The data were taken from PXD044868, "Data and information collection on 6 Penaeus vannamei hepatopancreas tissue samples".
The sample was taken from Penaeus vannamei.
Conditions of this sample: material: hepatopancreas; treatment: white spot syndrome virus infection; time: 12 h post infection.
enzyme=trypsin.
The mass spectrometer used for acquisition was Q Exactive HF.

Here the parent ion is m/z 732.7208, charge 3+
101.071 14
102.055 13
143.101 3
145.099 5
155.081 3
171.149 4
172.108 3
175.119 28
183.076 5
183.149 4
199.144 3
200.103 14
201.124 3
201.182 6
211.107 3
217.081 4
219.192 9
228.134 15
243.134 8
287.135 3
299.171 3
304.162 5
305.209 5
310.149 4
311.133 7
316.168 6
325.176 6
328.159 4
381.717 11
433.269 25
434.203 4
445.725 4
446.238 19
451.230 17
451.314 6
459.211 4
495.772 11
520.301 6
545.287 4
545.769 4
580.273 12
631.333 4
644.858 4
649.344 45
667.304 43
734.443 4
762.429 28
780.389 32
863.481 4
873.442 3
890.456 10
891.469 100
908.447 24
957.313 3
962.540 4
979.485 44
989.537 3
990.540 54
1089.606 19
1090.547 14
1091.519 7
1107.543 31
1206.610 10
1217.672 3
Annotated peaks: y1 175.119 | y2 304.162 | y3 451.230 | y4 580.273 | y5 667.304 | y6 780.389 | y7 908.447 | y8 979.485 | y9 1107.543 | y10 1206.610 | b1 433.269 | b2 520.301 | b3 649.344 | b4 762.429 | b5 891.469 | b6 990.540 | b7 1089.606 | b8 1217.672 | y2-NH3 287.135 | y3-NH3 434.203 | y7-H2O++ 445.725 | y15-H2O++ 873.442 | b3-H2O 631.333 | a5 863.481 | a6 962.540 | internal-VV-CO 171.149 | internal-QA-CO 172.108 | internal-VV 199.144 | internal-QA 200.103 | internal-LS 201.124 | internal-SE 217.081 | internal-VQ 228.134 | internal-EI 243.134 | internal-VQA 299.171 | internal-QAQ 328.159 | internal-SEIE 459.211 | Q immonium 101.071 | E immonium 102.055
First choice: [iTRAQ8plex]-QSEIEVVQAQLSEFER
Match confidence: 99%
Could also be: -
PTMs: an iTRAQ 8-plex tag on the N-terminus; Chemical formula: C88[13C]7H154N25[15N]O33; Calculated mass: 2195.1377 Da; Mass error: +1.3 ppm; Explained intensity: 80%; Backbone bonds with an ion: 15 of 15; Taxon: Penaeus vannamei; Precursor neutral mass: 2195.141 Da; Termini: one end was not made by the enzyme